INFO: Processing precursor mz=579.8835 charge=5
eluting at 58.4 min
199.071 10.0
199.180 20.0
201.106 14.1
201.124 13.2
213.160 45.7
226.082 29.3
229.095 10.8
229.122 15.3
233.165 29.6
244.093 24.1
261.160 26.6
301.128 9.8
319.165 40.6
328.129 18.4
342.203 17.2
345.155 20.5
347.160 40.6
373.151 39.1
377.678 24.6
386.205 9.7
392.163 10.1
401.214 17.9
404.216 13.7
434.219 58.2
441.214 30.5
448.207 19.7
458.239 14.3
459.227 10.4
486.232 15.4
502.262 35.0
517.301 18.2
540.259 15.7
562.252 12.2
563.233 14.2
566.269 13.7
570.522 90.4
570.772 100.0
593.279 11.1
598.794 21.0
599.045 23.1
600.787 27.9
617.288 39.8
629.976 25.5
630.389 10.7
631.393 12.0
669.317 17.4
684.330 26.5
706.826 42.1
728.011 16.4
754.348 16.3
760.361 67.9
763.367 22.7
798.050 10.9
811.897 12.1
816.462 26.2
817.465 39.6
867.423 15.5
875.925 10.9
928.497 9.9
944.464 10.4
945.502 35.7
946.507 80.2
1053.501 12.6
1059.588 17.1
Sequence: ENFLLPMYHQVSVHFADLHDTPER (confidence 99%)
Elemental formula: C131H191N35O38S; Calculated mass: 2894.3810 Da; Cleavages seen: 15 of 23; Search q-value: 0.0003; Source protein: Acetyl-CoA carboxylase (PSYICH_LOCUS350, A0A9P0CJ11); Position in protein: 2269-2292; Taxon: Psylliodes chrysocephalus
What each peak is: 226.082 = b2-H2O+, 244.093 = b2+, 373.151 = b3-H2O+, 377.678 = y6++, 392.163 = int. PMY, 401.214 = y3+, 434.219 = y7++, 486.232 = b4-H2O+, 502.262 = y4+, 600.787 = y10++, 617.288 = y5+, 629.976 = y16+++, 669.317 = y11++, 684.330 = y17+++, 728.011 = y18+++, 754.348 = y6+, 798.050 = y20+++, 811.897 = y14++, 867.423 = y7+, 875.925 = y15++, 944.464 = y16++, 1053.501 = y9+
Likely interfering peptide: VLEWLIEQK [z=2] - 213.160 = b2+, 342.203 = b3+, 404.216 = y3+, 517.301 = y4+, 816.462 = y6+, 945.502 = y7+

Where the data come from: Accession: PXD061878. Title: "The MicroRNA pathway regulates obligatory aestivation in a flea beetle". The sample analysed here came from Psylliodes chrysocephalus. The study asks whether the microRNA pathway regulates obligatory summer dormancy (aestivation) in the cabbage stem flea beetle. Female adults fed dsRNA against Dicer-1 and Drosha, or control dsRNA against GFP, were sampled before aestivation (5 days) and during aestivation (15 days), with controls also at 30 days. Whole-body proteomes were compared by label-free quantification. Sample conditions: material: whole body, adult females (pool of 4). Proteins were proteolysed with trypsin. Precursors were fragmented using HCD; instrument: Q Exactive.